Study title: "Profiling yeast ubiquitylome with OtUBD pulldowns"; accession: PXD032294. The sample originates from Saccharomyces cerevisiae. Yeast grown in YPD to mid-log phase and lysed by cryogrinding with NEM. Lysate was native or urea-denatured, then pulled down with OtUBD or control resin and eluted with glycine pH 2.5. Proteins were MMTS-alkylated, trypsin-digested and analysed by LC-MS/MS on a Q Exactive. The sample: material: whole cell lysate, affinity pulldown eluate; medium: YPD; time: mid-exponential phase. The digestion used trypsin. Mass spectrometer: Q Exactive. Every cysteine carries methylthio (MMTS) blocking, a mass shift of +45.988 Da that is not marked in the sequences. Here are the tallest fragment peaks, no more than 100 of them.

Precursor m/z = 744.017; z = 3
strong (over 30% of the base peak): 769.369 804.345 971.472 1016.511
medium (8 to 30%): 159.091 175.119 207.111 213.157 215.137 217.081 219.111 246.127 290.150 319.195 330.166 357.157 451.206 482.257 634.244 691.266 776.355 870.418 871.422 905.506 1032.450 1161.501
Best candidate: FCSHLGLPMQVTTSAEYTAK
Confidence in the match: very high, 99%
Mods: only the fixed ones
Calculated monoisotopic mass: 2229.0268 Da
Intensity explained: 62%
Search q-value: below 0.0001
Source protein: Transcription initiation factor IIB (SUA7, P29055)
Protein positions: 242-261
Protein's organism: Saccharomyces cerevisiae
Peak assignments: y3 319.195; y4 482.257; y7 769.369; y8 870.418; y9 971.472; b5 634.244; b6 691.266; b7 804.345; b8(2+) 451.206; b9 1032.450; a7 776.355; internal PMQ 357.157; y8 isotope 871.422